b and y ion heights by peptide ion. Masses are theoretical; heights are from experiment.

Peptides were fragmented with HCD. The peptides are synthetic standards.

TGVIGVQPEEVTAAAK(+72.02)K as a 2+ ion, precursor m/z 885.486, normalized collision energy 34
147.113 14 y1+
159.076 24 b2+
258.145 87 b3+
371.229 16 b4+
428.250 100 b5+
527.319 76 b6+
806.451 8 y15++
1210.631 4 b12+

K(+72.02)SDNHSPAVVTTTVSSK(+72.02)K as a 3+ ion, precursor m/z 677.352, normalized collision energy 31
147.113 30 y1+
217.634 2 y3++
261.150 14 y4++
288.155 15 b2+
327.646 9 b5++
347.229 10 y2+
371.162 13 b6++
403.182 3 b3+
434.261 13 y3+
455.207 25 b8++
462.256 31 y8++
504.741 42 b9++
521.293 24 y4+
554.275 5 b10++
604.799 20 b11++
620.361 49 y5+
645.369 7 y12++
654.284 10 b5+
721.409 19 y6+
741.316 10 b6+
822.457 20 y7+
909.406 100 b8+
923.504 23 y8+
942.471 4 b17++
1008.474 52 b9+
1022.573 18 y9+
1107.543 11 b10+
1208.591 55 b11+

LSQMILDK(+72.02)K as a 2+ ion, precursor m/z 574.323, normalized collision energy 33
147.113 15 y1+
201.123 18 b2+
288.174 1 y4++
329.182 24 b3+
344.716 2 y5++
347.229 100 y2+
460.222 18 b4+
462.256 55 y3+
575.340 91 y4+
686.391 10 b6+
688.424 78 y5+
819.464 77 y6+
947.523 15 y7+
1034.555 42 y8+